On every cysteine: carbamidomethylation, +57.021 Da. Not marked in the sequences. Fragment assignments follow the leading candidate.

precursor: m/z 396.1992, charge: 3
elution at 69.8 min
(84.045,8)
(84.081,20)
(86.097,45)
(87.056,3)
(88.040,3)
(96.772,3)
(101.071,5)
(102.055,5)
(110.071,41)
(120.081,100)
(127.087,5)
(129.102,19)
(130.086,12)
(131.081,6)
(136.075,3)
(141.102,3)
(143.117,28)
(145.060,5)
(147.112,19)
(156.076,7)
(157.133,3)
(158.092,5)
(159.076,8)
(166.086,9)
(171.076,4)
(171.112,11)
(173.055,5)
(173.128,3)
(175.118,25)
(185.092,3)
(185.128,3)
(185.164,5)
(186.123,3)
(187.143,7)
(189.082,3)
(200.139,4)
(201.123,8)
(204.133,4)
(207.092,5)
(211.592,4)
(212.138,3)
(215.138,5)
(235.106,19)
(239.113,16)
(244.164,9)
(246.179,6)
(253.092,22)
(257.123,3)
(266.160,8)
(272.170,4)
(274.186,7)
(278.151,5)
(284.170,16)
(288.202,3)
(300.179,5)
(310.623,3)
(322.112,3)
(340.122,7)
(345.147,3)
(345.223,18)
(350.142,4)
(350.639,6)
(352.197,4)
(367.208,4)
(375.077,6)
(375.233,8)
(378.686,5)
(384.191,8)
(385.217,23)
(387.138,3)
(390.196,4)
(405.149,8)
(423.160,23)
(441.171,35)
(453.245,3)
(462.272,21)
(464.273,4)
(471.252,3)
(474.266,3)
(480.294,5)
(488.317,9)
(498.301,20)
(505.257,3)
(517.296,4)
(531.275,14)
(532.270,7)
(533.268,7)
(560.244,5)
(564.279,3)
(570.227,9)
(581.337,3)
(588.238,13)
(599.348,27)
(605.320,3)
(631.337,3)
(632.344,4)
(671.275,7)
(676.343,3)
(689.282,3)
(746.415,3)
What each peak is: 147.112 [y1]; 284.170 [y2]; 385.217 [y3]; 498.301 [y4]; 599.348 [y5]; 300.179 [y5 2+]; 746.415 [y6]; 253.092 [b2]; 340.122 [b3]; 441.171 [b4]; 588.238 [b5]; 689.282 [b6]; 345.147 [b6 2+]; 129.102 [y1-H2O]; 130.086 [y1-NH3]; 266.160 [y2-H2O]; 367.208 [y3-H2O]; 480.294 [y4-H2O]; 581.337 [y5-H2O]; 322.112 [b3-H2O]; 423.160 [b4-H2O]; 570.227 [b5-H2O]; 671.275 [b6-H2O]; 560.244 [a5]; 390.196 [precursor-H2O 3+]; 187.143 [TL-CO internal]; 215.138 [TL internal]; 239.113 [TH internal]; 352.197 [LTH internal]; 453.245 [TLTH internal]; 84.081 [imm(K-NH3)]; 86.097 [imm(L/I)]; 88.040 [imm(D)]; 110.071 [imm(H)]; 120.081 [imm(F)]
Candidate: HDSTFTLTHK
Confidence: 99%
Monoisotopic mass: 1185.5778 Da; Mass error: -1.7 ppm; Backbone bonds with an ion: 8 of 9; Observed mass: 1185.576 Da; Order taken from the database: H1-D2

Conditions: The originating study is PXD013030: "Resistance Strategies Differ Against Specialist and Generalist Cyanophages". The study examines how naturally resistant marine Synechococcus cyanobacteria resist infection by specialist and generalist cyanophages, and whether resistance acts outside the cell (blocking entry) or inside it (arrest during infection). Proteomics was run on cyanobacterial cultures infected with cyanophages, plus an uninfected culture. Experimental condition: organism: Synechococcus; treatment: cyanophage infection. The sample was digested using trypsin. Run on Q Exactive, fragmented with HCD.